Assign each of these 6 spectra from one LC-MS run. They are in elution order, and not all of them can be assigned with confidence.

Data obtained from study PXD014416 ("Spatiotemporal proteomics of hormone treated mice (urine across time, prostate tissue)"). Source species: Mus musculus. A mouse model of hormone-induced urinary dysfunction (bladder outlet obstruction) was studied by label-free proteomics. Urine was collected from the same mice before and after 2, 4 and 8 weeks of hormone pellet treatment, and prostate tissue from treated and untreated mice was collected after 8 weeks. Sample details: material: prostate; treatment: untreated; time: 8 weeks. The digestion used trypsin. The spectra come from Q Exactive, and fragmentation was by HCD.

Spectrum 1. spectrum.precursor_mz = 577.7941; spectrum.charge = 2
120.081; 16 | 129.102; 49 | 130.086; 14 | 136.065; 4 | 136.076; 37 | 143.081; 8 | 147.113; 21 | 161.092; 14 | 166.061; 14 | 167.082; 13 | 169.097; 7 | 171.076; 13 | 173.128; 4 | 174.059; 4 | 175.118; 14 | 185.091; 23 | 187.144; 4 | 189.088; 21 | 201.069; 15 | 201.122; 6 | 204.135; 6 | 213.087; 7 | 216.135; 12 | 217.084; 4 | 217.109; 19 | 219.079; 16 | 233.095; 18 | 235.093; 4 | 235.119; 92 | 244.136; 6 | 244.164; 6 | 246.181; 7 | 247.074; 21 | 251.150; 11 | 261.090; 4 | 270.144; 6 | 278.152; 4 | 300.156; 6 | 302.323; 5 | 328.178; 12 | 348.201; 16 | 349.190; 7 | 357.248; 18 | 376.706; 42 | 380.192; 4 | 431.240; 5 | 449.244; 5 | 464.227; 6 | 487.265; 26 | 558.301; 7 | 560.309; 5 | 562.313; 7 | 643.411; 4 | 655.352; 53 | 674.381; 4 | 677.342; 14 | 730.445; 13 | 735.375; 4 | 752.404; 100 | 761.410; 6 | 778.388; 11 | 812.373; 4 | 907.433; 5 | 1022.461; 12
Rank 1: STVDPPAPSAGR (prob. 95%)
Molecular formula: C48H79N15O18
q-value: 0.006
Measured neutral mass: 1153.574 Da
Annotated peaks: 752.404: y8 | 655.352: y7 | 376.706: y8²⁺ | 487.265: y5 | 189.088: b2 | 161.092: a2 | 175.118: y1 | 171.076: b2-H2O | 328.178: y7²⁺ | 558.301: y6 | 270.144: b3-H2O | 735.375: y8-NH3

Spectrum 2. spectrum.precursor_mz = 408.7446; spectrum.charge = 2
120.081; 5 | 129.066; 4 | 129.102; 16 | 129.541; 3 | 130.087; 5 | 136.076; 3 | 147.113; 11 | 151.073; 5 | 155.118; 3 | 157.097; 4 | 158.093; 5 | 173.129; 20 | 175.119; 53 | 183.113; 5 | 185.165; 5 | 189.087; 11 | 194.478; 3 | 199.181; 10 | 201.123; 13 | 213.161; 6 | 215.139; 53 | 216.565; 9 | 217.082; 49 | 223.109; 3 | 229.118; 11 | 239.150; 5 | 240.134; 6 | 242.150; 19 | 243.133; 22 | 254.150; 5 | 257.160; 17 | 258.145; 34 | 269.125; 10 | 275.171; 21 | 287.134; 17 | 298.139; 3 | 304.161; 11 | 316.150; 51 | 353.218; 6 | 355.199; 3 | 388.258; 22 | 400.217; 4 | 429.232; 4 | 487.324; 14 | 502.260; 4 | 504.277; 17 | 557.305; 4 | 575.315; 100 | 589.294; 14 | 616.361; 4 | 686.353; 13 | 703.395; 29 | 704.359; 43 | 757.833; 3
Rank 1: ISEVLQK (prob. 90%)
Molecular formula: C36H65N9O12
Measured neutral mass: 815.475 Da
Annotated peaks: 316.150: int. SEV | 258.145: y2-NH3 | 703.395: y6 | 388.258: y3 | 275.171: y2 | 173.129: a2 | 257.160: y2-H2O | 129.102: y1-H2O | 487.324: y4 | 201.123: b2 | 147.113: y1 | 130.087: y1-NH3 | 183.113: b2-H2O | 429.232: b4 | 616.361: y5 | 298.139: int. SEV-H2O

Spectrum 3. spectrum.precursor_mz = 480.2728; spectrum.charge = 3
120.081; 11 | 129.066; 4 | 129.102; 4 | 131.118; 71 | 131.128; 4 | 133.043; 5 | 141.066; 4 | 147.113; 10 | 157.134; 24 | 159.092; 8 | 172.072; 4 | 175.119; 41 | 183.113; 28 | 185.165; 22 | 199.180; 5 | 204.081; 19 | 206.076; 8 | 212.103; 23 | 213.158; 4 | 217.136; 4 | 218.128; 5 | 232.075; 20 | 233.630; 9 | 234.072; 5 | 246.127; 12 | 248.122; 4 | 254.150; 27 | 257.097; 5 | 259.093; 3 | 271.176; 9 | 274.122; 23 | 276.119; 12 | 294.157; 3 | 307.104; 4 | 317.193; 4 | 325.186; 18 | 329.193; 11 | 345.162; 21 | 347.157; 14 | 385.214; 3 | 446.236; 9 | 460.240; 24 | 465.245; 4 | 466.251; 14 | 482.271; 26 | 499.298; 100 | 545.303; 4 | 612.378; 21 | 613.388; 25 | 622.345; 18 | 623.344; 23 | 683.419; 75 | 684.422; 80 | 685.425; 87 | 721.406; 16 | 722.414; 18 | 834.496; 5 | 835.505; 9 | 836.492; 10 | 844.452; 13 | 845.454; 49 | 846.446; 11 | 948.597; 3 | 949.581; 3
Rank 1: unassigned
Measured neutral mass: 1437.797 Da

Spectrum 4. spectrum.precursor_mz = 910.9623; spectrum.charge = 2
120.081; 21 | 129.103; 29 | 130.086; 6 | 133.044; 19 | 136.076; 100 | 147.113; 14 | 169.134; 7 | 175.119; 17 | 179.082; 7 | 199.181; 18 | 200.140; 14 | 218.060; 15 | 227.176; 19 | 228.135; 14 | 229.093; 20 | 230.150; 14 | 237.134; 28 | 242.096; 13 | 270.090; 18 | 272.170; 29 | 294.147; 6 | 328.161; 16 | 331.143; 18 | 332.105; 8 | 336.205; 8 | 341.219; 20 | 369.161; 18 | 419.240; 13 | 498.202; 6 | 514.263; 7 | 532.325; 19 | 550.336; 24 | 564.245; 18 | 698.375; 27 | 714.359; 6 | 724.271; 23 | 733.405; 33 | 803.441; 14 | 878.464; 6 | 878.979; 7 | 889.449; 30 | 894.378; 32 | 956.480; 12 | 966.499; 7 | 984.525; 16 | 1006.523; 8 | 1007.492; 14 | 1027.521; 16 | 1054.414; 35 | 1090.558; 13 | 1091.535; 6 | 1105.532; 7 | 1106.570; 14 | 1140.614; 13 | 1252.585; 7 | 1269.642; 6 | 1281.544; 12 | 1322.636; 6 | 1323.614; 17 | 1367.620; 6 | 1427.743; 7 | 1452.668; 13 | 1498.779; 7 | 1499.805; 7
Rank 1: LINIDFTDPDESKWK (prob. 85%)
Molecular formula: C83H125N19O27
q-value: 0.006
Measured neutral mass: 1819.910 Da
Annotated peaks: 889.449: y7 | 129.103: y1-H2O | 120.081: imm. F | 341.219: b3 | 227.176: b2 | 199.181: a2 | 147.113: y1 | 1105.532: y9 | 1252.585: y10 | 1367.620: y11 | 130.086: y1-NH3

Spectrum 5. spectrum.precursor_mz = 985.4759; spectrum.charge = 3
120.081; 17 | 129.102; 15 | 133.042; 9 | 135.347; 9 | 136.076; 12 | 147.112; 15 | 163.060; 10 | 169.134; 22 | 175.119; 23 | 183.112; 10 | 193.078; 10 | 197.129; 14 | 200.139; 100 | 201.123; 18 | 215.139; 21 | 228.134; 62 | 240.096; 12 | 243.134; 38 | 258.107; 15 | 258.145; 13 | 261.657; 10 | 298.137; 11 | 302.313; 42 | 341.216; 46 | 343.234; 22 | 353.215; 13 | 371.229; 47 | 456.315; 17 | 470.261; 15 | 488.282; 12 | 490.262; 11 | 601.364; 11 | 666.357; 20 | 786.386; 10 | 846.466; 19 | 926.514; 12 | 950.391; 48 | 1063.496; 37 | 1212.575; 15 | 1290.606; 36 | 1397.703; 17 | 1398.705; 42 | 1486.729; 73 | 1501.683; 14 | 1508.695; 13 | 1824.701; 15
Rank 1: NLLEVSEVEQELAC(cam)QNDHSSALQNVK (prob. 90%)
Molecular formula: C122H200N36O47S
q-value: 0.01
Measured neutral mass: 2953.406 Da
Annotated peaks: 200.139: a2 | 228.134: b2 | 341.216: b3 | 846.466: y8 | 470.261: b4 | 147.112: y1 | 129.102: y1-H2O | 488.282: y4 | 601.364: y5 | 133.042: imm. C(cam)

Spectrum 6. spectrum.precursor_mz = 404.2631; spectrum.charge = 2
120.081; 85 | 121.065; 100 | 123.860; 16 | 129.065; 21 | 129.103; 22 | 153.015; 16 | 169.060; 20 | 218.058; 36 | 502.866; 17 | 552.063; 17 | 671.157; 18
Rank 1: KHKAPVK (prob. 30%)
Measured neutral mass: 806.512 Da
Annotated peaks: 129.103: y1-H2O